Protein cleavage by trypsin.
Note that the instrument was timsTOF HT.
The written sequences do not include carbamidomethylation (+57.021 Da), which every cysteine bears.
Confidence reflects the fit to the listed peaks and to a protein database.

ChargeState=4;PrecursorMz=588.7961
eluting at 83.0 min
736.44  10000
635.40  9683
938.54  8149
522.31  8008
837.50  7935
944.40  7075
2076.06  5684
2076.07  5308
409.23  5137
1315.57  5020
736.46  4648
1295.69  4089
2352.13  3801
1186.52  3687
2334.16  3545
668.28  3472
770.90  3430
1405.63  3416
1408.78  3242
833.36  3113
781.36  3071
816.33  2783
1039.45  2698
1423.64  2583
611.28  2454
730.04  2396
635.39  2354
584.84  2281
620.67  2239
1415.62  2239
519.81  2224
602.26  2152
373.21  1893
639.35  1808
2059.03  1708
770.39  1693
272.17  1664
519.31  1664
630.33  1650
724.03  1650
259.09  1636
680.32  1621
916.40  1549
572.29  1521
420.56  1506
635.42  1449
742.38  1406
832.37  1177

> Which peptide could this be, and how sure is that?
{"FETDHWQLEEVTTTLLHPR": "99%"}

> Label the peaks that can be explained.
259.09: int EE, 272.17: y2, 409.23: y3, 519.31: y9++, 522.31: y4, 620.67: y15+++, 635.40: y5, 639.35: y11-H2O++, 736.44: y6, 816.33: b6, 837.50: y7, 916.40: a7, 938.54: y8, 944.40: b7, 1039.45: b8-H2O, 1186.52: b9, 1295.69: y11, 1315.57: b10, 1408.78: y12, 2059.03: y17-NH3, 2076.06: y17